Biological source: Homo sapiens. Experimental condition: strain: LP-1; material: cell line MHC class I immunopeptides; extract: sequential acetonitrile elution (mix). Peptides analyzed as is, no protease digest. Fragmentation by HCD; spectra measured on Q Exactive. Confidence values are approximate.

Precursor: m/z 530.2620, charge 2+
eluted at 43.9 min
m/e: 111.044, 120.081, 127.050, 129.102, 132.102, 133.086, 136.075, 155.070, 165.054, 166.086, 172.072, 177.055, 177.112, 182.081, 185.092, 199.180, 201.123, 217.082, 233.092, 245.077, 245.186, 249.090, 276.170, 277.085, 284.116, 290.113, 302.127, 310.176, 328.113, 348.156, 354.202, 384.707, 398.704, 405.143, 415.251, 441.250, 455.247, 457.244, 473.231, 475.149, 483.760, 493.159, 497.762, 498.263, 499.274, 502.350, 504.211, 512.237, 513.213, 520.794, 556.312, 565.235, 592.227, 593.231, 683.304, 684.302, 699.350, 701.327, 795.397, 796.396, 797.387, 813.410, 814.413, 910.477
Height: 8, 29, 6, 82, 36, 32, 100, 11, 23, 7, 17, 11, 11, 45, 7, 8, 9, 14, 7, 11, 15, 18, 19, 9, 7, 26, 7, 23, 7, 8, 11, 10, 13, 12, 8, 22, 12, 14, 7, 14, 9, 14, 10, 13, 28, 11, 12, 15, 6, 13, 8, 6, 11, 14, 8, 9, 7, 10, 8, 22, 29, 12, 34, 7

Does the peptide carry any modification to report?
Yes, this peptide has oxidation on M1.

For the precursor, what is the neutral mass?
The expression (m/z − 1.00728) × 2 evaluates to 1058.509 Da.

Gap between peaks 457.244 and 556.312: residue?
The distance between the peaks is 99.068, which fits the residue mass of valine (V), 99.068.

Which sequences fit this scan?
M[Oxidation]EQVVFKY
Estimated confidence: near certain, 99%

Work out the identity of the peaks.
120.081: immonium F, 136.075: immonium Y, 182.081: y1, 249.090: a2, 277.085: b2, 310.176: y2, 405.143: b3, 457.244: y3, 498.263: p-CH4SO^2, 504.211: b4, 556.312: y4